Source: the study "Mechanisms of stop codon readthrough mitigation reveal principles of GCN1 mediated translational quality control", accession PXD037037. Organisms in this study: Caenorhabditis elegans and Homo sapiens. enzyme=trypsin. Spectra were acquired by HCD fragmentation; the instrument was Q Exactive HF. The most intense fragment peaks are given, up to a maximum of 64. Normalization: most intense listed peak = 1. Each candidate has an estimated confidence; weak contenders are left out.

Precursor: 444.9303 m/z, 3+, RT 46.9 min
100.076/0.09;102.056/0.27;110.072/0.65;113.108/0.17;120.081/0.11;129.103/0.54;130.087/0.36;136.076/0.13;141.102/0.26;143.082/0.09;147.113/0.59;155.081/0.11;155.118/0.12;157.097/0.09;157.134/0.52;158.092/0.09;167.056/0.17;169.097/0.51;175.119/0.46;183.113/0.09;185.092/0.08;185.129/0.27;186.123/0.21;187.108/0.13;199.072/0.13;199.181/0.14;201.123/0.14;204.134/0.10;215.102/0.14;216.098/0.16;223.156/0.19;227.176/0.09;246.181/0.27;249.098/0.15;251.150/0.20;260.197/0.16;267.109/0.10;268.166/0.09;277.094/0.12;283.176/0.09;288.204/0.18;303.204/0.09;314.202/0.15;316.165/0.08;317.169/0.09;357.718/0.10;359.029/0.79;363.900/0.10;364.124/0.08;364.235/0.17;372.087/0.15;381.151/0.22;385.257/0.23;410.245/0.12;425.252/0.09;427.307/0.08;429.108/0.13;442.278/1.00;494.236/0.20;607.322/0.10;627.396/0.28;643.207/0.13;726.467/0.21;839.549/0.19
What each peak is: y1 (175.119), y2 (288.204), y3 (385.257), y4 (442.278), y5 (627.396), y5++ (314.202), y6 (726.467), y7 (839.549), y9+++ (363.900), b3 (381.151), b4 (494.236), b5 (607.322), y1-NH3 (158.092), y4-NH3 (425.252), b3-NH3 (364.124), a2 (216.098), internal-GPI (268.166), internal-HLI (364.235), E immonium (102.056), H immonium (110.072)
Candidates, best first:
1. NEHLIVK(cam)GPIR: 0.90
PTMs: carbamidomethylation on K7
Elemental formula: C59H101N19O16
Precursor error: +1.3 ppm
Bond coverage: 9 of 10
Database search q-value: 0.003
Observed mass: 1331.769 Da
Residues whose order the peaks leave open: N1-E2